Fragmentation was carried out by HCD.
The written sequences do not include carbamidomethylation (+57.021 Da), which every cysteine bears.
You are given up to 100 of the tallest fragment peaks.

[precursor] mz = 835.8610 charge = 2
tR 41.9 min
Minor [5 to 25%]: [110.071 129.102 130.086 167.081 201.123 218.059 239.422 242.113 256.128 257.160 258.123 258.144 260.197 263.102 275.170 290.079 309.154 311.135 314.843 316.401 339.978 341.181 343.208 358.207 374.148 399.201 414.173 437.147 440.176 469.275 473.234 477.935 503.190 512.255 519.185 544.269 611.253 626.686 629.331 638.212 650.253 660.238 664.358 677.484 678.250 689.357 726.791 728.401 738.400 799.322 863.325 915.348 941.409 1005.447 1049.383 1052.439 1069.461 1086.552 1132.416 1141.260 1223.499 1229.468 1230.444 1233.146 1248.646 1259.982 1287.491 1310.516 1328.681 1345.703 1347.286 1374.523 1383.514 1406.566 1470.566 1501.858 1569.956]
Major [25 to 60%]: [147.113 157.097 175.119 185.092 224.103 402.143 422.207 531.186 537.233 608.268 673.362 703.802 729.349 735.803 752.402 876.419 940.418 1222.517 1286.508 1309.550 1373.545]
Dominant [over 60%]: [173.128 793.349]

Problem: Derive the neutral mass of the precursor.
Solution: The expression (m/z − 1.00728) × 2 evaluates to 1669.707 Da.

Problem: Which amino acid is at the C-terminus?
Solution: Lysine, i.e. K.

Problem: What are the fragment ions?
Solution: y1 +K 147.11, y2 +Q 275.17, y3 +M[Oxidation] 422.21, y4 +D 537.23, y5 +A 608.27, y7 +GQ 793.35, y8 +F 940.42, y9 +E 1069.46, y11 +GC 1286.51, y12 +S 1373.55, y13++ +P 735.80, b2 +SL 201.12, y1-H2O 129.10, y1-NH3 130.09, y2-H2O 257.16, y2-NH3 258.14, y3-CH4SO 358.21, y4-CH4SO 473.23, y5-CH4SO 544.27, y7-CH4SO 729.35, y8-CH4SO 876.42, y9-NH3 1052.44, y11-CH4SO 1222.52, y12-CH4SO 1309.55, y13-CH4SO++ 703.80, y13-H2O++ 726.79, a2 173.13, int. PSG-H2O 224.10, int. PSG 242.11, int. PSGC 402.14, int. CEF 437.15, int. PSGCE 531.19, int. PSGCEF 678.25

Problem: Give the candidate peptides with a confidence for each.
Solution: SLPSGCEFGQADM[Oxidation]QK - 0.99